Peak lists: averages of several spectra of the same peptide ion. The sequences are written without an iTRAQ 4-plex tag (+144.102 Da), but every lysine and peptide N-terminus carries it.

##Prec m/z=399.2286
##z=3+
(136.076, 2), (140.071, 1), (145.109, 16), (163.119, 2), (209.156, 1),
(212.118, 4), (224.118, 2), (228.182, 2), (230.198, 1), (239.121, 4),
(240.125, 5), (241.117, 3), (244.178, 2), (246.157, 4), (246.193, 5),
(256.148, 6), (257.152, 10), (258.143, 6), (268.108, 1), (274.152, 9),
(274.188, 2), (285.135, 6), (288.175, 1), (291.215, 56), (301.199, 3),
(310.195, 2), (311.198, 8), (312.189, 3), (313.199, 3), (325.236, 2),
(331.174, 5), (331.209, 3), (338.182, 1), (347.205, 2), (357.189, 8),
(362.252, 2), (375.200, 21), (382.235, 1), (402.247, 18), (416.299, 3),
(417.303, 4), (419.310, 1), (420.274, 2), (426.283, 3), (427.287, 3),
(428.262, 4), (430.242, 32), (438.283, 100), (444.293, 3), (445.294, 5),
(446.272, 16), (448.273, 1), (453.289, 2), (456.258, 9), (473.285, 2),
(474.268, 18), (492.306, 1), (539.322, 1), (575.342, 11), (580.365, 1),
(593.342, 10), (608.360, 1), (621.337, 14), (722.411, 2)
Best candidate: ETVFHFK
Chance of being right: 99%
Runners-up: nothing close
Molecular formula: C52[13C]6H86N12[15N]2O13
Monoisotopic mass: 1194.6641 Da
Bonds covered: 6 of 6
Peak labels: intact tag (145.109); a1 (246.157); b1 (274.152); y1-NH3 (274.188); internal FH (285.135); y3(2+) (288.175); y1 (291.215); a2 (347.205); b2-H2O (357.189); b2 (375.200); y2-H2O (420.274); y2 (438.283); a3 (446.272); b3-H2O (456.258); b3 (474.268); y3 (575.342); a4 (593.342); b4 (621.337); y4 (722.411)

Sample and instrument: Sample source (organism): Plasmodium falciparum. Tandem mass spectra were obtained by HCD.